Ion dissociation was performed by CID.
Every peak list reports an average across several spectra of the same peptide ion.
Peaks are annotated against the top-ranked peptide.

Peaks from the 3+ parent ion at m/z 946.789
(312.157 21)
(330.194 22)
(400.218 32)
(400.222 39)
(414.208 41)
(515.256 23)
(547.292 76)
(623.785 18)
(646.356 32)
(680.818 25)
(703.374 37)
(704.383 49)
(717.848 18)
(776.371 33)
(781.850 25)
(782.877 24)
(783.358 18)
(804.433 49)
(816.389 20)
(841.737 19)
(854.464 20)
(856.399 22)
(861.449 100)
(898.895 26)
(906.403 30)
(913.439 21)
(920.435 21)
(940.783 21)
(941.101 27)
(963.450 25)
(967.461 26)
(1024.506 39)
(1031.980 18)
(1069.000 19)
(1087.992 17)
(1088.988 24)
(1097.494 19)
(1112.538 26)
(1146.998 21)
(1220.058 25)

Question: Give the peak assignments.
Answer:
| m/z | ion |
|---|---|
| 400.222 | y4 |
| 547.292 | y5 +F |
| 646.356 | y6 +V |
| 703.374 | y7 +G |
| 804.433 | y8 +T |
| 861.449 | y9 +G |
| 1024.506 | y10 +Y |
| 967.461 | y18(2+) |
| 1031.980 | y19(2+) +E |
| 1088.988 | y20(2+) +N |
| 414.208 | b3 +NWL |
| 515.256 | b4 +T |
| 776.371 | b6 +FN |
| 312.157 | y3-17 |
| 940.783 | precursor-18(3+) |
| 941.101 | precursor-17(3+) |

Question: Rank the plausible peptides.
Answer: NWLTFNEPQTFTTFSYGTGVFAPGR
Confidence: 99%
Not ruled out: none close

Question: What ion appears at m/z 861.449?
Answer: The peak at m/z 861.449 is y9: the last 9 residues (GTGVFAPGR), charge 1+.

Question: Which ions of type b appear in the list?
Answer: b3, b4 and b6.

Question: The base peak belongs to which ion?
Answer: Peak m/z 861.449 -> y9: the last 9 residues (GTGVFAPGR), charge 1+.